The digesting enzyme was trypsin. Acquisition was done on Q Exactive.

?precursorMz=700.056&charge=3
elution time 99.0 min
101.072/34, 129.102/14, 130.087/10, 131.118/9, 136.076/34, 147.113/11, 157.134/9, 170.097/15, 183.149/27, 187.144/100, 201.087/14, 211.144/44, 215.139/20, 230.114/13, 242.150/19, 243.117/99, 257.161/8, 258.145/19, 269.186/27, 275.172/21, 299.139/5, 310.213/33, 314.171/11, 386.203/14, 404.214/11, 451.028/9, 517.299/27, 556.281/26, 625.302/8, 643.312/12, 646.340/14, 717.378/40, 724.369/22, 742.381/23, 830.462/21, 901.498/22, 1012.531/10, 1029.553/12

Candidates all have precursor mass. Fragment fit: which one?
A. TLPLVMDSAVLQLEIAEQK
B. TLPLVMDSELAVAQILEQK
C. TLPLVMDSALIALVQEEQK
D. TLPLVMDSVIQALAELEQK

Answer: D
How many b and y ions match? 6 for A, 5 for B, 4 for C and 10 for D.

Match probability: 99%
Marked peaks: {"101.072": "imm(Q)", "129.102": "y1-H2O", "130.087": "y1-NH3", "147.113": "y1", "183.149": "internal-LP-CO", "187.144": "a2", "201.087": "internal-AE", "211.144": "internal-LP", "215.139": "b2", "242.150": "internal-IQ", "257.161": "y2-H2O", "258.145": "y2-NH3", "275.172": "y2", "310.213": "internal-PLV", "314.171": "internal-LAE", "386.203": "y3-H2O", "404.214": "y3", "517.299": "y4", "556.281": "internal-PLVMD", "643.312": "internal-PLVMDS", "646.340": "y5", "717.378": "y6", "830.462": "y7", "901.498": "y8", "1012.531": "y9-NH3", "1029.553": "y9"}